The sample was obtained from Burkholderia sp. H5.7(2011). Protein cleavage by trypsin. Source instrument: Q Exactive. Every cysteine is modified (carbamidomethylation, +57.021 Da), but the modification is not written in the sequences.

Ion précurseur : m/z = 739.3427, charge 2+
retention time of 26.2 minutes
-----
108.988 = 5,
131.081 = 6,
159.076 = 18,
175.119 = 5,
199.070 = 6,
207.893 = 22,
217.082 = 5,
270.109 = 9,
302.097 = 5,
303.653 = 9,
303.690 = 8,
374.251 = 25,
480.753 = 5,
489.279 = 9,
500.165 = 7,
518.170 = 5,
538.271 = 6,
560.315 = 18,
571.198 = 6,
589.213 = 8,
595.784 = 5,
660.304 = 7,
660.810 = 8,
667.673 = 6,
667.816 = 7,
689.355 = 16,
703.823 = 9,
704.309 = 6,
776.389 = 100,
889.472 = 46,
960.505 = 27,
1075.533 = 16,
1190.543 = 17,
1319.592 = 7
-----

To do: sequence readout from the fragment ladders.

Given a precursor m/z of 739.3427 and a charge of 2+, the neutral mass equals 1476.671 Da.

y series (read from the C-terminus; start 19.018, water plus a proton):
y1 175.119: +156.101 = R
y3 374.251: +199.132 = a gap consistent with A + K
y4 489.279: +115.028 = D
y5 560.315: +71.036 = A
y6 689.355: +129.040 = E
y7 776.389: +87.034 = S
y8 889.472: +113.083 = L/I
y9 960.505: +71.033 = A
y10 1075.533: +115.028 = D
y11 1190.543: +115.010 = D
y12 1319.592: +129.049 = E
From the final y ion to the full peptide (MH+): 158.09 = a gap consistent with A + S, or G + T

Beginning at a proton (1.007), read the b ions from the N-terminus:
b2 159.076: +158.069 = a gap consistent with A + S, or G + T
b? 518.170: +359.094 = residues left unassigned
b? 589.213: +71.043 = A

What the steps support is [158.069]EDDALSEAD[199.132]R; they leave the rest open. L = Leu or Ile.

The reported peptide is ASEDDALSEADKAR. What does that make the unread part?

Gap 158.069 -> AS (158.069)
Gap 199.132 -> KA (199.132)
The whole peptide comes to 1476.669 Da, against 1476.671 measured.

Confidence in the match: firm
Fragment ions: 175.119 y1+ +R; 374.251 y3+ +KA; 489.279 y4+ +D; 560.315 y5+ +A; 689.355 y6+ +E; 776.389 y7+ +S; 889.472 y8+ +L; 960.505 y9+ +A; 480.753 y9++; 1075.533 y10+ +D; 538.271 y10++; 1190.543 y11+ +D; 595.784 y11++; 1319.592 y12+ +E; 660.304 y12++; 703.823 y13++ +S; 159.076 b2+ +AS; 518.170 b5+ +EDD; 589.213 b6+ +A; 270.109 b3-H2O+; 500.165 b5-H2O+; 571.198 b6-H2O+; 131.081 a2+; 199.070 int SE-H2O; 217.082 int SE; 302.097 int DDA; 660.810 y12++ M+1